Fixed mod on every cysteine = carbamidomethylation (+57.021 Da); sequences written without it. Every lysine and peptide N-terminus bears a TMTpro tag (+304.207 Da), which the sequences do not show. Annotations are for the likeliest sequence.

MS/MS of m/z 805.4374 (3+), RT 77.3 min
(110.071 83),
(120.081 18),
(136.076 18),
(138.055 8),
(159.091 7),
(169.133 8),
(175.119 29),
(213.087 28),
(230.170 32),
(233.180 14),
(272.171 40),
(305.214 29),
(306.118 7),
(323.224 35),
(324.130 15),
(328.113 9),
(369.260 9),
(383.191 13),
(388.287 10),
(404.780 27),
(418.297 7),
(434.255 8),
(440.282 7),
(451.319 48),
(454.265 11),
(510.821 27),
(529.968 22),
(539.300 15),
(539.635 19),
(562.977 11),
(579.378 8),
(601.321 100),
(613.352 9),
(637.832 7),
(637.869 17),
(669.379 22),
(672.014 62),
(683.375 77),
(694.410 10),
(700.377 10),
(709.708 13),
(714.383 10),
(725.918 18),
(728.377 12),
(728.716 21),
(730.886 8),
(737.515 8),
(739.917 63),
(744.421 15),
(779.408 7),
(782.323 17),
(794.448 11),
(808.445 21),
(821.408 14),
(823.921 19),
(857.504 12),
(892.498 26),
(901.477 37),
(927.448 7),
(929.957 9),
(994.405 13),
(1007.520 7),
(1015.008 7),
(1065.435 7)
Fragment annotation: immonium H at 110.07, whole tag at 305.21, HAD internal at 324.13, DPD internal at 328.11, b1^2+ at 369.26, PDLG internal at 383.19, b2^2+ at 404.78, b4^2+ at 510.82, y6 at 613.35, b8^2+ at 683.38, y7 at 728.38, b1 at 737.52, b9^2+ at 739.92, b10^2+ at 808.45, b12^2+ at 901.48, b14^2+ at 1007.52
Ranking: {"KAPDAGGCLHADPDLGVL": "99%"}
Mods: only the fixed ones
Formula: C93[13C]14H174N24[15N]4O32S
Monoisotopic mass: 2413.2921 Da
Error: -0.7 ppm
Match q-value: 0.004
Protein: Fibrinogen beta chain (FGB, P02675)
Protein positions: 88-105
Taxon: Homo sapiens
Peptide ends: one end was not made by the enzyme
Order taken from the database: P3-D4, A5-C8, P13-D14, L15-L18

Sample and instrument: The sample was taken from Homo sapiens. Protease used: trypsin. Which instrument and fragmentation? Orbitrap Exploris 480 and HCD.